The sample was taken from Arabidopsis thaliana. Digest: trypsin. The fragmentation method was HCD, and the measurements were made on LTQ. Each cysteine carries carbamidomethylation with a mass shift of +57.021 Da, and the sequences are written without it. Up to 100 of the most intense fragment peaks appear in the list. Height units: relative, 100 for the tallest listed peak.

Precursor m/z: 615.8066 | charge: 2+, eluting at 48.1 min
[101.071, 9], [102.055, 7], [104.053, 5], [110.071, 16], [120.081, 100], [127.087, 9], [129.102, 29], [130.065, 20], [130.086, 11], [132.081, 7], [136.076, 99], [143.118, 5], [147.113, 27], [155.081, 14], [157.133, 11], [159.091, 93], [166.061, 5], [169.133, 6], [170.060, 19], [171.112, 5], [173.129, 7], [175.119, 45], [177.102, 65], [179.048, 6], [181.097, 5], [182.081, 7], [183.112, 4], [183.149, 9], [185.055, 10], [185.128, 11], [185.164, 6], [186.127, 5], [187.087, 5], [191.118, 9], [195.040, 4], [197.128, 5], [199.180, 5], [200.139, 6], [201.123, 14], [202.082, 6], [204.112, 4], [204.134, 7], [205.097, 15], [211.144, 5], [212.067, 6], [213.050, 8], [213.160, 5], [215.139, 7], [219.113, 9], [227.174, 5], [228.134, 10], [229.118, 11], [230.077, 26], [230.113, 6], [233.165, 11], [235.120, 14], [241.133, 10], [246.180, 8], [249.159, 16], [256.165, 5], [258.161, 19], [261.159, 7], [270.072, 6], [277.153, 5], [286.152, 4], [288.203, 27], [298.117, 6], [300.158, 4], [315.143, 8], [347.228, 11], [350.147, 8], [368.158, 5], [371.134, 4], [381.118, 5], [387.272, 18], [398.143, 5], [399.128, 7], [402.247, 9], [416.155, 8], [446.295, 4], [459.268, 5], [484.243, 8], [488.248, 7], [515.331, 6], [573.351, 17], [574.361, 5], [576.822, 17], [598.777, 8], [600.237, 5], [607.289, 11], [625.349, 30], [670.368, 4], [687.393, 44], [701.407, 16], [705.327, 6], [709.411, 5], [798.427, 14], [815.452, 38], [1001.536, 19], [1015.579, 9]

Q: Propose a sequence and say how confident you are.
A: {"DNWQNWVLR": "confident"}

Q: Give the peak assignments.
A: immonium Q (101.071), immonium W (159.091), y1+ (175.119), a2+ (202.082), b2-H2O+ (212.067), b2-NH3+ (213.050), b2+ (230.077), y2+ (288.203), y3+ (387.272), b3-H2O+ (398.143), b3-NH3+ (399.128), b3+ (416.155), y4+ (573.351), precursor-NH3++ (607.289), y5-NH3+ (670.368), y5+ (687.393), y6-NH3+ (798.427), y6+ (815.452), y7+ (1001.536)

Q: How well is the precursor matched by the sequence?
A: The computed m/z is 615.8044; the error is therefore +3.6 ppm.

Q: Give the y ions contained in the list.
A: y1, y2, y3, y4, y5, y6 and y7.